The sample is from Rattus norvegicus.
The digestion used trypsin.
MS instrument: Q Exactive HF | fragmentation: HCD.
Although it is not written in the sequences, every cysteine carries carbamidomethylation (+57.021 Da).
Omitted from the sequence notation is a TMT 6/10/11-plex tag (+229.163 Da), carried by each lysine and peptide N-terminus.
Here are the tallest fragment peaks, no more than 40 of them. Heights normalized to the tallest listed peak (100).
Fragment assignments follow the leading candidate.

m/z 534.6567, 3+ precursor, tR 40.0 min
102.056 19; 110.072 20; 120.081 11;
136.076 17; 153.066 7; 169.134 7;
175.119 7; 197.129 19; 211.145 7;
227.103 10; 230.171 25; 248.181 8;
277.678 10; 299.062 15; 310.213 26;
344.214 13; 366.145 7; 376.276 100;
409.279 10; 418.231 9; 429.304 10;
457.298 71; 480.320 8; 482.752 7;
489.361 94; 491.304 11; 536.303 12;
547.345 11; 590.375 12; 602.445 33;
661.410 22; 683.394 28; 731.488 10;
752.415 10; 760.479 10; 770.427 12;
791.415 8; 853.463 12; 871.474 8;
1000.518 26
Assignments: 376.28 y1, 489.36 y2, 602.45 y3, 731.49 y4, 344.21 b1, 457.30 b2, 683.39 b4, 770.43 b5, 871.47 b6, 1000.52 b7, 752.42 b5-H2O, 853.46 b6-H2O, 429.30 a2, 211.15 internal IP, 227.10 internal PE, 102.06 imm E, 230.17 tag ion
Suggested sequence: NIPESTEILK - 99%
PTMs: only the fixed ones | Monoisotopic mass: 1600.9442 Da | Precursor mass error: +2.6 ppm | Explained intensity: 64% | Cleavages seen: 8 of 9 | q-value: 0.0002 | Order not fixed by the main ion series: P3-E4